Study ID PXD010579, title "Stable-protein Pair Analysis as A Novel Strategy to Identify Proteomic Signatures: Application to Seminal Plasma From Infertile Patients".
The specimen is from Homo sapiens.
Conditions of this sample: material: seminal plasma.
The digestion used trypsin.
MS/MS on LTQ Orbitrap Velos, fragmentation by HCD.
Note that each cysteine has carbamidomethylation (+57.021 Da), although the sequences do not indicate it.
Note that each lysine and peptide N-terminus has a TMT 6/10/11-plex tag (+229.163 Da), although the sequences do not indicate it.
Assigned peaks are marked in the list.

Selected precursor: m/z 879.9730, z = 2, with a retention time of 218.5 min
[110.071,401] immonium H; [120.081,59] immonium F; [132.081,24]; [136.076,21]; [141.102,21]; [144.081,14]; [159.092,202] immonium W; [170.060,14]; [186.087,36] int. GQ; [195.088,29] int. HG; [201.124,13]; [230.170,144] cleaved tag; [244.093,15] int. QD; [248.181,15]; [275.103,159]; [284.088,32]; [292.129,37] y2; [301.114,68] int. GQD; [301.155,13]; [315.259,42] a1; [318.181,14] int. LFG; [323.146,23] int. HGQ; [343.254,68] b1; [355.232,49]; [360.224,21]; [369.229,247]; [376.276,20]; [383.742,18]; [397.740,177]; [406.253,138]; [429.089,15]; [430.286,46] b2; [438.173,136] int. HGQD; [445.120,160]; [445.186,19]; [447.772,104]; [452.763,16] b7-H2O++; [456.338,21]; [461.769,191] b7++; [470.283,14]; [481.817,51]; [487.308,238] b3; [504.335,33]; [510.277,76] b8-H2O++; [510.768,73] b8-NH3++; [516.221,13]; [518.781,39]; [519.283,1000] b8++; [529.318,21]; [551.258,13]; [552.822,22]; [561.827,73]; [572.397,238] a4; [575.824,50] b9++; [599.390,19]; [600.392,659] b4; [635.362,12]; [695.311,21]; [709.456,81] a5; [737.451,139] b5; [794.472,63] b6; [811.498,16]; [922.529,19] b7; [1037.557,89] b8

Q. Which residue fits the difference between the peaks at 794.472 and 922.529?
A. It works out to 128.057, which fits glutamine (Q) (residue mass 128.059).

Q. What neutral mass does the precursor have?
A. Neutral mass = 2 × (m/z − 1.00728) = 1757.931 Da.

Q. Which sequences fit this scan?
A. LSGLHGQDLFGIWS, 99%

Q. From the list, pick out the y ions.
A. y2.

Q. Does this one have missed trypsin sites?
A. The peptide contains none.

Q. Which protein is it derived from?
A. Prostatic acid phosphatase (ACP3, P15309), residues 194 to 207.

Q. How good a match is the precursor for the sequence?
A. The m/z calculates to 879.9725, so the error is +0.6 ppm.